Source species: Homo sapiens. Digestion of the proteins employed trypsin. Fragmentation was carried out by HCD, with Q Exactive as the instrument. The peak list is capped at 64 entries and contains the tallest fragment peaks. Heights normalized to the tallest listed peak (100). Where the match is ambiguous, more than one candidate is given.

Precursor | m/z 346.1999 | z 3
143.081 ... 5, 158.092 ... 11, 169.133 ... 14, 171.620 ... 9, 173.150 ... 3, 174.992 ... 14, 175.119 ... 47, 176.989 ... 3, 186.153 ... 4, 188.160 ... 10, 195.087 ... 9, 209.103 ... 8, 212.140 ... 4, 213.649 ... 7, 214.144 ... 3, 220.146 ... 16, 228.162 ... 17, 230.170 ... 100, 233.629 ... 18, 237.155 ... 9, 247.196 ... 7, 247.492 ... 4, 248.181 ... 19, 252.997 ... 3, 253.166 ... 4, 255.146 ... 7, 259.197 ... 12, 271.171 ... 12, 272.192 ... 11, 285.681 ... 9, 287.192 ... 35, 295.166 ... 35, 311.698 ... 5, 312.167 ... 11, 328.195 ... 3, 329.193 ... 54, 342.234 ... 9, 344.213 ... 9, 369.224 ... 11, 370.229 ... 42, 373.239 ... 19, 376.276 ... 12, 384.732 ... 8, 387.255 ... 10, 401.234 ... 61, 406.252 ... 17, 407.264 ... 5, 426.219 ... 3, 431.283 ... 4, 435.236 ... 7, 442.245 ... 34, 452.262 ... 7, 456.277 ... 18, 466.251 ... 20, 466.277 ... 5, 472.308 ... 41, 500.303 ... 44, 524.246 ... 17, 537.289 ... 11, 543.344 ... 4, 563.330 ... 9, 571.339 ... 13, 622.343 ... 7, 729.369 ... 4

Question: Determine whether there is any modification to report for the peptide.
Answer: Yes, a TMT 6/10/11-plex tag on the N-terminus.

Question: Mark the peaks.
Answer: y(1) = 175.119 | y(3) = 329.193 | y(4) = 466.251 | y(4)++ = 233.629 | y(5) = 537.289 | b(1) = 287.192 | b(2) = 344.213 | b(3) = 401.234 | b(4) = 500.303 | b(5) = 571.339 | y(1)-NH3 = 158.092 | y(2)-NH3 = 255.146 | y(3)-NH3 = 312.167 | a(1) = 259.197 | a(3) = 373.239 | a(4) = 472.308 | a(5) = 543.344 | intact tag = 230.170

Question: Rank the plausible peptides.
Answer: [+229.1629]-GGGVAHGPR
Conf.: 99%
Other candidates: -